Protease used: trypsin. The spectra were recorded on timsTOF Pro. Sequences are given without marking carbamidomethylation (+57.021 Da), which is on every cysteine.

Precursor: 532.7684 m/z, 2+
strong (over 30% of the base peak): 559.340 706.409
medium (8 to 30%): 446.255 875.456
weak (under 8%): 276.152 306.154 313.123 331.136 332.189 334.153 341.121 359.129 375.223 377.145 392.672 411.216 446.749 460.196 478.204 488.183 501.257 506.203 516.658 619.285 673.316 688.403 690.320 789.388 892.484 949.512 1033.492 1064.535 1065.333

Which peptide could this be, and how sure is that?
- N[+0.9840]GWFIAVEK (prob. 99%)

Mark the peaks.
276.152 y2; 331.136 a3; 334.153 int WF; 341.121 b3-H2O; 359.129 b3; 375.223 y3; 446.255 y4; 446.749 y7++; 478.204 a4; 488.183 b4-H2O; 506.203 b4; 559.340 y5; 619.285 b5; 688.403 y6-H2O; 690.320 b6; 706.409 y6; 789.388 b7; 875.456 y7-NH3; 892.484 y7; 949.512 y8; 1064.535 parent

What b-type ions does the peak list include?
b3, b4, b5, b6 and b7.

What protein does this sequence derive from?
PH domain-containing protein (PDIGIT_LOCUS1095, A0A9W4U303), residues 192 to 200.

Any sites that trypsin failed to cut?
No missed cleavages.